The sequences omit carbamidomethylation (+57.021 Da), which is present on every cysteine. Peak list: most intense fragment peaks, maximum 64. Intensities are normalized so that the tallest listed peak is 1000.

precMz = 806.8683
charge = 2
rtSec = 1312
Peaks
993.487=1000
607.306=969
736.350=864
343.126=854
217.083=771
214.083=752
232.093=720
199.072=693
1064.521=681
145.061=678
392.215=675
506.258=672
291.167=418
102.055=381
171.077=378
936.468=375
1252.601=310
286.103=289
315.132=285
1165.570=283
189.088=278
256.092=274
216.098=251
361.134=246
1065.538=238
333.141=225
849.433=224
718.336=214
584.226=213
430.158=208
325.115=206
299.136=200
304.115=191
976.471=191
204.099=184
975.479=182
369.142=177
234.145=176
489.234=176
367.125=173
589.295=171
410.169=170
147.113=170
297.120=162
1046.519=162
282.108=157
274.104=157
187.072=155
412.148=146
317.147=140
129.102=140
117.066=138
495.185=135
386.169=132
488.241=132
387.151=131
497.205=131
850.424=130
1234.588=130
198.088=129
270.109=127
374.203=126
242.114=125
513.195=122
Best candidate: SGSESTAGSIETNTGSK (confidence 0.99)
Modifications: none | Monoisotopic mass: 1611.7224 Da | Mass error: -0.2 ppm | Share of listed intensity explained: 83% | Backbone bonds with an ion: 15 of 16 | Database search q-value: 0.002 | Protein's organism: Arabidopsis thaliana | Observed mass: 1611.722 Da
Identified fragments:
ion	m/z
imm E	102.055
a(2)	117.066
y(1)-H2O	129.102
b(2)	145.061
y(1)	147.113
int. ST-H2O	171.077
int. ST	189.088
int. TN-H2O	198.088
int. SE-H2O	199.072
a(3)	204.099
b(3)-H2O	214.083
int. TN	216.098
int. SE	217.083
b(3)	232.093
y(2)	234.145
int. GSE-H2O	256.092
int. GSE	274.104
int. SES-H2O	286.103
y(3)	291.167
int. TNT-H2O	299.136
int. SES	304.115
int. TNT	317.147
a(4)	333.141
b(4)-H2O	343.126
b(4)	361.134
y(4)-H2O	374.203
y(4)	392.215
b(5)-H2O	430.158
y(5)-NH3	489.234
y(5)	506.258
y(6)-H2O	589.295
y(6)	607.306
y(7)-H2O	718.336
y(7)	736.350
y(8)	849.433
y(9)	936.468
y(10)-H2O	975.479
y(10)	993.487
y(11)-H2O	1046.519
y(11)	1064.521
y(12)	1165.570
y(13)-H2O	1234.588
y(13)	1252.601

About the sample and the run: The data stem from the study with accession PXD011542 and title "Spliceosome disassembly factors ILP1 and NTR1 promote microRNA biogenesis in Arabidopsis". The sample comes from Arabidopsis thaliana. Peptides were produced with trypsin as the protease. Acquisition details: instrument LTQ Orbitrap Elite, fragmentation HCD.